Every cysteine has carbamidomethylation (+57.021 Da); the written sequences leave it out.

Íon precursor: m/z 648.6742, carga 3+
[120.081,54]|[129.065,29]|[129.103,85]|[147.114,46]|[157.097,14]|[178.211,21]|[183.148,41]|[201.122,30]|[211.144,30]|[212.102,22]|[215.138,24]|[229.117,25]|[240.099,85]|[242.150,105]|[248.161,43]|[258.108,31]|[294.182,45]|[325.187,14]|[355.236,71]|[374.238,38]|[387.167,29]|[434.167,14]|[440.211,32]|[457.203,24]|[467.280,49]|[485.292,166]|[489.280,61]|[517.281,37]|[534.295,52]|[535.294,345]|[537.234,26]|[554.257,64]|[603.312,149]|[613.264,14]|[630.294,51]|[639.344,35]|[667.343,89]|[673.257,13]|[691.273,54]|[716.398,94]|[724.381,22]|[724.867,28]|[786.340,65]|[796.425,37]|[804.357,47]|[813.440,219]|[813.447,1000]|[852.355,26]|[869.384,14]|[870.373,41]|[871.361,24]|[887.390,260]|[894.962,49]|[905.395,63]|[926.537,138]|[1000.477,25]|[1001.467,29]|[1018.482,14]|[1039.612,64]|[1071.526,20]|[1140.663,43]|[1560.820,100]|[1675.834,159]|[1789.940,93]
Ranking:
1. EQFGDNLTLLPLNDNIK (99%)
Modified residues: none | Chemical formula: C86H138N22O29 | Matched intensity: 58% | Bonds covered: 10 of 16 | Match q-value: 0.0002 | Measured neutral mass: 1943.001 Da | Stretches of unproven order: E1-Q2, F3-N6, N13-D14, N15-I16
Identified fragments:
imm F 120.081
y1-H2O 129.103
y1 147.114
internal LP-CO 183.148
internal LP 211.144
internal LT 215.138
b2-H2O 240.099
b2 258.108
internal PLN 325.187
y3 374.238
b3-H2O 387.167
internal FGDN 434.167
internal PLND 440.211
internal LNDN 457.203
internal PLNDN 554.257
y5 603.312
internal PLNDNI 667.343
b6-H2O 673.257
b6 691.273
y6 716.398
b7-H2O 786.340
y7-NH3 796.425
b7 804.357
y7 813.447
b8-H2O 887.390
b8 905.395
y8 926.537
b9-H2O 1000.477
b9-NH3 1001.467
b9 1018.482
y9 1039.612
y10 1140.663

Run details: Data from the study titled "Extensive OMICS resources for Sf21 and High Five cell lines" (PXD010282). Species listed for the study: Spodoptera frugiperda and Trichoplusia ni. Sample conditions: strain: High Five; material: cells; extract: tryptic peptides, high pH reversed-phase prefractionated; method: MaxQuant Andromeda peak list, HCD FTMS. Peptides were generated by digestion with trypsin. Processing: isotope clusters collapsed and converted to charge 1; other peaks left as measured.